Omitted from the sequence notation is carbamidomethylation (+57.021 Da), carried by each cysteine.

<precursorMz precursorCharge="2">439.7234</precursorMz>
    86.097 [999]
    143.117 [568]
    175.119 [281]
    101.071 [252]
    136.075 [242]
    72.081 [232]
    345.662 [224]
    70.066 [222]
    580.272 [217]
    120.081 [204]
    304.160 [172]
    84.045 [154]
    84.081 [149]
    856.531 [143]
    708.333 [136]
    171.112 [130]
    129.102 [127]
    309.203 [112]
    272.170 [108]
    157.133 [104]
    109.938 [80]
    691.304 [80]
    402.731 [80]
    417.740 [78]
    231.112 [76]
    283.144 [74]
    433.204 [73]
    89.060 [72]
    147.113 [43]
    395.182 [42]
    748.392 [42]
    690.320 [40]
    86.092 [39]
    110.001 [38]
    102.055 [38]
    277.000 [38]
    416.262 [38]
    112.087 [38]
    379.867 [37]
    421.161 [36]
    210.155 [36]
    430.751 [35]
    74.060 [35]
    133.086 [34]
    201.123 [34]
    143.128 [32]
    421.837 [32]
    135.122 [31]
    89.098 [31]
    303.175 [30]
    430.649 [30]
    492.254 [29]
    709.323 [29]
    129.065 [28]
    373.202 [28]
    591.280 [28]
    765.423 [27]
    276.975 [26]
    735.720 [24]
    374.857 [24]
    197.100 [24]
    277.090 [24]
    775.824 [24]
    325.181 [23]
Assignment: GLQFEER
Confidence in the match: 0.99
Molecular formula: C38H59N11O13
Calculated monoisotopic mass: 877.4294 Da
Precursor error: +3.3 ppm
Intensity explained: 55%
From protein: Transmembrane protein 132B (Tmem132b, F7BAB2)
Protein positions: 975-981
Residues whose order the peaks leave open: G1-L2
Ion assignments: {"immonium L/I": 86.097, "a2+": 143.117, "y1+": 175.119, "immonium Q": 101.071, "y5-H2O++": 345.662, "y4+": 580.272, "immonium F": 120.081, "y2+": 304.160, "immonium E-H2O": 84.045, "y5+": 708.333, "b2+": 171.112, "y5-NH3+": 691.304, "y3+": 433.204, "y5-H2O+": 690.320, "immonium E": 102.055, "immonium R-NH3": 112.087}

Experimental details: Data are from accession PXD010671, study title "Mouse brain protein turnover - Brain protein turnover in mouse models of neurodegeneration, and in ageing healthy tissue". Organism(s): Mus musculus. Experimental condition: medium: heavy lysine (13C6-lysine) diet. The protein sample was treated with trypsin for digestion. Run on Q Exactive, fragmented with HCD.